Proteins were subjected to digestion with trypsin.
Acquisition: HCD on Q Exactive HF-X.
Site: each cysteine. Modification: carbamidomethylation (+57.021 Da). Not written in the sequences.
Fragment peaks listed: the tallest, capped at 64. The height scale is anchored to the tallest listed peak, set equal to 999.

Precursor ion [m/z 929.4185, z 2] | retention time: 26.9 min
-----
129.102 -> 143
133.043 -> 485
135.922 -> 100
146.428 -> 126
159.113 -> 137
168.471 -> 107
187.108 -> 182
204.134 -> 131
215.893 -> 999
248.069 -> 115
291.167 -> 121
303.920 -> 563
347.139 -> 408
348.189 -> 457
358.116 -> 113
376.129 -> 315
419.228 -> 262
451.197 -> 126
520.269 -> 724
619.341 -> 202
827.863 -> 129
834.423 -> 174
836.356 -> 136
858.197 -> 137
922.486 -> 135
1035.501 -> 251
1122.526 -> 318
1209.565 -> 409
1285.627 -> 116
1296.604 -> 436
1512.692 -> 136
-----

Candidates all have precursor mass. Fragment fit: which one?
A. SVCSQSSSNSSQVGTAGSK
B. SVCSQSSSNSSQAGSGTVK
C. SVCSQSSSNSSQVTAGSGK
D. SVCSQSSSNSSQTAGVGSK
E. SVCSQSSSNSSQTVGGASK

Choose C, SVCSQSSSNSSQVTAGSGK. How many b and y ions match? 11 for A, 9 for B, 14 for C, 10 for D and 10 for E.

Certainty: high
Fragment matches: y2 = 204.13 | y3 = 291.17 | y4 = 348.19 | y5 = 419.23 | y6 = 520.27 | y7 = 619.34 | y9 = 834.42 | y11 = 1035.50 | y12 = 1122.53 | y13 = 1209.57 | y14 = 1296.60 | y17²⁺ = 836.36 | b2 = 187.11 | b3 = 347.14 | y1-H2O = 129.10 | y17-NH3²⁺ = 827.86 | a2 = 159.11 | int CS = 248.07 | int CSQ-H2O = 358.12 | int CSQ = 376.13 | Imm-C(cam) = 133.04